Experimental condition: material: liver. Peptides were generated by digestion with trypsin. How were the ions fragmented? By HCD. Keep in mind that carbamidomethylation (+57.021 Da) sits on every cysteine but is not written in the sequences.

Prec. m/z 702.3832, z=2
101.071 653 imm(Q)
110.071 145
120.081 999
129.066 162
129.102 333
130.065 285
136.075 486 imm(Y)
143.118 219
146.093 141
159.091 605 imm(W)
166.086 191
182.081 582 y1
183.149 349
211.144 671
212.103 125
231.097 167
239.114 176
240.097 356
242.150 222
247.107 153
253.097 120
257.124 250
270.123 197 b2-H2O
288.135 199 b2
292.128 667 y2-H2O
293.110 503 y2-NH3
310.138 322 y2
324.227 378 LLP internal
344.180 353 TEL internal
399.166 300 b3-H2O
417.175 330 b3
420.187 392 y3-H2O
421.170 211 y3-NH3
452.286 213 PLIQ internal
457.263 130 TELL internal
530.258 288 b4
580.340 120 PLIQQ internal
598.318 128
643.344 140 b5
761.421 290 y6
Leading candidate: WTELLPLIQQY [99%]
Chemical formula: C68H102N14O18
Precursor mass error: +1.6 ppm
Intensity explained: 59%
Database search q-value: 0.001
Observed mass: 1402.752 Da
Residues whose order the peaks leave open: W1-T2, P6-Q9